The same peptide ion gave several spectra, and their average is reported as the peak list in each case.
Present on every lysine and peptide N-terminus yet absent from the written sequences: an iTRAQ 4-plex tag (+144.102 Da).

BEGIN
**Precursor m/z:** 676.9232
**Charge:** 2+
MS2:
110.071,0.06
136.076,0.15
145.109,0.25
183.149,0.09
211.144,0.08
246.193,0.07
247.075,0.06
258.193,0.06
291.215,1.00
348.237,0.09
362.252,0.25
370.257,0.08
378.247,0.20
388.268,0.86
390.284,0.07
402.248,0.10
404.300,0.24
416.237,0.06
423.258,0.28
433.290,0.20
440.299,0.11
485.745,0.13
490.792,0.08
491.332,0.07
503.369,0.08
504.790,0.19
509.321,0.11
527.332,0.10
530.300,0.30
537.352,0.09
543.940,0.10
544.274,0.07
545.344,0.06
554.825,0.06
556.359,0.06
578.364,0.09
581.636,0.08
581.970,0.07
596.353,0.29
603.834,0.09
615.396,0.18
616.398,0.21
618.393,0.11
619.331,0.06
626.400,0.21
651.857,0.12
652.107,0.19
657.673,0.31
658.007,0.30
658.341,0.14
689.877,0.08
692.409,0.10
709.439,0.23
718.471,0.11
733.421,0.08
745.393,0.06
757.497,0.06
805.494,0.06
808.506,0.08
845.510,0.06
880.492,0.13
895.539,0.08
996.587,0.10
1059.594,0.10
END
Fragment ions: [(291.215, "y(1)"), (362.252, "y(2)"), (433.290, "y(3)"), (596.353, "y(4)"), (709.439, "y(5)"), (808.506, "y(6)"), (895.539, "y(7)"), (996.587, "y(8)"), (258.193, "b(1)"), (545.344, "b(4)"), (757.497, "b(6)"), (692.409, "y(5)-NH3"), (440.299, "b(3)-H2O"), (527.332, "b(4)-H2O"), (626.400, "b(5)-H2O"), (136.076, "imm(Y)"), (145.109, "cleaved tag")]
Best hit: IVTSVLYAAK 0.99
Modified residues: only the fixed ones
Molecular formula: C58[13C]6H109N13[15N]2O16
Monoisotopic mass: 1351.8319 Da
Intensity explained: 34%
Backbone bonds with an ion: 9 of 9
Residues the ladder does not order: none

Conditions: Organism: Plasmodium falciparum. The peptide ions were fragmented by HCD.